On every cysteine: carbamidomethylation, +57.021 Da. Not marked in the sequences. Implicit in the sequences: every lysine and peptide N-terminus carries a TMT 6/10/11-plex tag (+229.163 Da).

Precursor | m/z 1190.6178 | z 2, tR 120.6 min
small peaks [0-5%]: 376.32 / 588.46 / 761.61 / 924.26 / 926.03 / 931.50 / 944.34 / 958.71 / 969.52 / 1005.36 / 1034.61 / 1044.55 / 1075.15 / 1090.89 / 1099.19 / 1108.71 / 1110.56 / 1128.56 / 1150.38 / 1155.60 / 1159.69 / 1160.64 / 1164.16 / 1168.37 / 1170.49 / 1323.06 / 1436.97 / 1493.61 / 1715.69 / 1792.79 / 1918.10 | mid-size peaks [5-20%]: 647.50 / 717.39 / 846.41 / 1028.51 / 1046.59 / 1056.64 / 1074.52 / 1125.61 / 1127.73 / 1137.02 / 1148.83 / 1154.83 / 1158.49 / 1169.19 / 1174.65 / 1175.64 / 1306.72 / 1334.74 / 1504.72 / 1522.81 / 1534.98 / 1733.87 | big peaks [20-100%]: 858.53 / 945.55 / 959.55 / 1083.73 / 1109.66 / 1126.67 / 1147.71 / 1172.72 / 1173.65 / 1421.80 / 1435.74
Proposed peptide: TQEEEISFLESPNPSSK (confident, 99%)
Chemical formula: C98[13C]8H168N22[15N]2O37
Theoretical neutral mass: 2379.2211 Da
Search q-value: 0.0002
Taxon: Mus musculus
Explained peaks: {"y1": 376.32, "b3": 588.46, "y4": 647.50, "b4": 717.39, "y5": 761.61, "b5": 846.41, "y6": 858.53, "a6": 931.50, "y7": 945.55, "b6": 959.55, "b7-H2O": 1028.51, "b7": 1046.59, "y8-H2O": 1056.64, "y8": 1074.52, "b8-H2O": 1175.64, "b9": 1306.72, "y10": 1334.74, "y11": 1421.80, "b10": 1435.74, "b11-H2O": 1504.72, "b11": 1522.81, "y12": 1534.98, "b13": 1733.87, "b15": 1918.10}

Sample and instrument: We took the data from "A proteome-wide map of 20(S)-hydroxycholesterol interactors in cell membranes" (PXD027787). Organism: Mus musculus. Biotinylated probe pulldowns from NIH3T3 cell lysates; on-bead reduction, alkylation and trypsin digestion; C18 stage-tip desalting; TMT6/TMT10 labelling or label-free; Orbitrap Eclipse with real-time search and Q Exactive HF. Conditions of this sample: strain: NIH3T3; material: cell lysate; extract: biotinylated 20(S)-hydroxycholesterol probe pulldown; method: TMT6plex labelling, real-time search. Proteins were cut into peptides with trypsin. Method used for fragmentation: CID. Fragment m/z values are accurate only to about 0.5.